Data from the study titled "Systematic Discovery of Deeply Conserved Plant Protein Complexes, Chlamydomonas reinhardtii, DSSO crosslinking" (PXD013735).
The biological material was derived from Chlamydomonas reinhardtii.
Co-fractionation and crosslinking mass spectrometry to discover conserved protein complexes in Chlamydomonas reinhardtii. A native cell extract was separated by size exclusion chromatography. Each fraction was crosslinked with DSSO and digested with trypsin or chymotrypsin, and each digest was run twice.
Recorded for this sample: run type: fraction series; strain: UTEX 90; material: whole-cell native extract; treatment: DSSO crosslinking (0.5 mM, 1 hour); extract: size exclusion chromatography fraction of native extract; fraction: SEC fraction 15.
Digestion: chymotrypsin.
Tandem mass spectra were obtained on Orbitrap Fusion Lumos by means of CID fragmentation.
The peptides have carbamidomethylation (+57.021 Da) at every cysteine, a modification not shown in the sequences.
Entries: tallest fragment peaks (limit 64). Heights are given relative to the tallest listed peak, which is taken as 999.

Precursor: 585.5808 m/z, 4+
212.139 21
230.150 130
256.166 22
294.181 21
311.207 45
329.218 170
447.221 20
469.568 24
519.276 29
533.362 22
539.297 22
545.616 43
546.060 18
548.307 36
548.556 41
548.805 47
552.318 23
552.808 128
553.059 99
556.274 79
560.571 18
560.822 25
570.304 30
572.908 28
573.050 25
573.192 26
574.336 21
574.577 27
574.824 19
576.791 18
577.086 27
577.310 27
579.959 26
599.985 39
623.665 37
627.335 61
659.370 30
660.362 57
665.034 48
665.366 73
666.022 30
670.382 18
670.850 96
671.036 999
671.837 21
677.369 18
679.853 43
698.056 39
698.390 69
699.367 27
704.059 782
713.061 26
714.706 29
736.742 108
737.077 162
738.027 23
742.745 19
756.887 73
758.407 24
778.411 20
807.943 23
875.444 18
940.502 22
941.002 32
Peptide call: TKVPGNKVQRKEVSEAKQEAL (confidence 0.90)
Modifications: none
Formula: C100H175N31O33
Calculated mass: 2338.2969 Da
Error: -1.2 ppm
Share of listed intensity explained: 57%
Source protein: Uncharacterized protein (CHLRE_12g502300v5, A8IJE5)
Location: 85-105
Neutral mass: 2338.294 Da
Order taken from the database: T1-K2, P4-K7, Q9-V13, S14-E15, A16-E19
Assigned peaks: 659.370 -> y6+, 875.444 -> y8+, 758.407 -> y13++, 807.943 -> y14++, 671.036 -> y18+++, 704.059 -> y19+++, 230.150 -> b2+, 329.218 -> b3+, 713.061 -> b19+++, 736.742 -> b20+++, 212.139 -> b2-H2O+, 311.207 -> b3-H2O+, 737.077 -> b20+++ 13C